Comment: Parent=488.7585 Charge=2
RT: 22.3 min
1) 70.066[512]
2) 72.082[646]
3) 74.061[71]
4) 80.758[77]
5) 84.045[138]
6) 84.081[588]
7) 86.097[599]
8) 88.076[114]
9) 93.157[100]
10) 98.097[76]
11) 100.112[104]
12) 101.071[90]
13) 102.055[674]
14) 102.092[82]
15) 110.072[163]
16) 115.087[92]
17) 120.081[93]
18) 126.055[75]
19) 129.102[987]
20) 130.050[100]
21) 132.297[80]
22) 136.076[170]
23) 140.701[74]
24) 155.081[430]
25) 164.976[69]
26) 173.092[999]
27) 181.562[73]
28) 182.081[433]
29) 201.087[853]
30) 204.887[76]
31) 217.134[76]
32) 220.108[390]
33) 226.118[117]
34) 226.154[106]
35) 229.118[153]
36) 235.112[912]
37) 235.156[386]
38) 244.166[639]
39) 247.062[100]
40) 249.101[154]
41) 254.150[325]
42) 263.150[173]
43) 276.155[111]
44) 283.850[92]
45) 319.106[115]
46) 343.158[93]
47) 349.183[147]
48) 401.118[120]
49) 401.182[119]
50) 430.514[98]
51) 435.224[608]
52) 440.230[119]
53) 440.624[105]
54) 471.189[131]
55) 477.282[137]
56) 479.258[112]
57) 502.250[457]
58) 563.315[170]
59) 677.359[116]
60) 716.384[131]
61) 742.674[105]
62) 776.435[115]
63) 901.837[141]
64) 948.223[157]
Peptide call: AEVNKPGVY (99%)
Elemental formula: C44H69N11O14 | Precursor mass error: -0.1 ppm | Intensity explained: 40% | Cleavages seen: 5 of 8 | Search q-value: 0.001 | Protein match: Transmembrane protease serine 3 (TMPRSS3, P57727) | Location: 426-434 | Species: Homo sapiens | Observed mass: 975.502 Da | Order not fixed by the main ion series: A1-E2, P6-V8
Ions assigned: {"imm(P)": 70.066, "imm(V)": 72.082, "imm(E-H2O)": 84.045, "imm(K-NH3)": 84.081, "imm(E)": 102.055, "imm(Y)": 136.076, "a2": 173.092, "y1": 182.081, "b2": 201.087, "internal PGV": 254.150, "y4": 435.224, "y5": 563.315, "y6": 677.359, "y7": 776.435}

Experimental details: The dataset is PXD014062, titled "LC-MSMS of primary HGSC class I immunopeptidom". The sample was taken from Homo sapiens. Tumor homogenized in CHAPS lysis buffer; MHC class I peptides immunoprecipitated with W6/32 antibody beads, dried; nano-LC C18 56-min gradient on Q Exactive HF, data-dependent top-20 MS/MS. No protease was used to prepare these peptides. Which instrument? Q Exactive HF.